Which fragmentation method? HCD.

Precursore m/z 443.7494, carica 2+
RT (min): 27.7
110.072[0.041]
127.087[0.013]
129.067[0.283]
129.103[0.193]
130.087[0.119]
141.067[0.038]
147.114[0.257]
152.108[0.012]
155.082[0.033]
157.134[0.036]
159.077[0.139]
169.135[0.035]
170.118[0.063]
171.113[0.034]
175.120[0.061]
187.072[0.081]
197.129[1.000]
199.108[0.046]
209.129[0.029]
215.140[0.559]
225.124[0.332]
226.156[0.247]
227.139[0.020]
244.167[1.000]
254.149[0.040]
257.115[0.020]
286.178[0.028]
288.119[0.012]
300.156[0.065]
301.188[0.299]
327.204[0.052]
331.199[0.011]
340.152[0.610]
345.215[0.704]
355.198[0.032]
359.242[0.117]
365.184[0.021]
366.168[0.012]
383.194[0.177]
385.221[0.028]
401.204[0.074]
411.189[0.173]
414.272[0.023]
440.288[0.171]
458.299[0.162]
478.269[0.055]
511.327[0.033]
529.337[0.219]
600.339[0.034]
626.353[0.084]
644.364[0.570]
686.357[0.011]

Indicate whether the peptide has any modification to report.
No modifications to list.

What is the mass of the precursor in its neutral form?
885.484 Da, the result of (m/z minus 1.00728) times 2.

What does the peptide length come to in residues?
The peptide has 8 residues.

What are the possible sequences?
EIDAITPK [almost certain, 99%]

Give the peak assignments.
[(129.103, "y1-H2O"), (130.087, "y1-NH3"), (147.114, "y1"), (159.077, "internal-DA-CO"), (171.113, "internal-TP-CO"), (187.072, "internal-DA"), (199.108, "internal-TP"), (215.140, "a2"), (225.124, "b2-H2O"), (226.156, "y2-H2O"), (227.139, "y2-NH3"), (244.167, "y2"), (286.178, "internal-AIT"), (300.156, "internal-IDA"), (327.204, "y3-H2O"), (340.152, "b3-H2O"), (345.215, "y3"), (401.204, "internal-DAIT"), (411.189, "b4-H2O"), (440.288, "y4-H2O"), (458.299, "y4"), (511.327, "y5-H2O"), (529.337, "y5"), (626.353, "y6-H2O"), (644.364, "y6")]

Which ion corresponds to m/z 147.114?
m/z 147.114 is y1: the last residue (K), charge 1+.